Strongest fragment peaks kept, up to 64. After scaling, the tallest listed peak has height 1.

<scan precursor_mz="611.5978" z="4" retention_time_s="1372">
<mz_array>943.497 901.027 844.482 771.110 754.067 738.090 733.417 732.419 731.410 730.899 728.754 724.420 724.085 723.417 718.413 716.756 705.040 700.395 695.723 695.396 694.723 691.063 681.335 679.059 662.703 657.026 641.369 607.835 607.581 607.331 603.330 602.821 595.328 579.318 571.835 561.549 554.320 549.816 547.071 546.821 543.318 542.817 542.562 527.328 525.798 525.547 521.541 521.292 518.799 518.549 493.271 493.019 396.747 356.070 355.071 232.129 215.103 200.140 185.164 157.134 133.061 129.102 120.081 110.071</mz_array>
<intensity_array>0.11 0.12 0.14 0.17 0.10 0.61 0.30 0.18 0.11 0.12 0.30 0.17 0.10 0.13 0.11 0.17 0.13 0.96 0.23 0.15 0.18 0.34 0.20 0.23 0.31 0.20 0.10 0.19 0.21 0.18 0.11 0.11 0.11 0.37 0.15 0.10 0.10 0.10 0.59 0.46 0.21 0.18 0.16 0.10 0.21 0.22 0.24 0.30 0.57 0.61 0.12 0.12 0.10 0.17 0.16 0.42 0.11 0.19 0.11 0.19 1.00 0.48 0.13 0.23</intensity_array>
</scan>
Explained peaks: 133.06 y1, 232.13 y2, 549.82 y10²⁺, 527.33 b4, 396.75 b6²⁺, 730.90 b11²⁺, 844.48 b13²⁺, 662.70 b16³⁺, 700.40 b17³⁺, 738.09 b18³⁺, 771.11 b19³⁺, 215.10 y2-NH3, 641.37 y6-H2O, 110.07 imm H
Top hit: LREKHKIM[Oxidation]HRDVKPSNILVN
How sure: very strong
PTMs: oxidation on M8; Molecular formula: C106H183N35O29S; Calculated monoisotopic mass: 2442.3642 Da; Matched intensity: 30%; Bond coverage: 9 of 19; Protein match: Dual specificity mitogen-activated protein kinase kinase 1 (MAP2K1, Q02750); Location: 180-199

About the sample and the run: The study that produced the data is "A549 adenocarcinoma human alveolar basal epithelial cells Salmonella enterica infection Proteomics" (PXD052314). Species listed for the study: Escherichia coli and Homo sapiens. Enzyme: none (no digestion step). The fragmentation method was HCD, and the measurements were made on Orbitrap Exploris 480.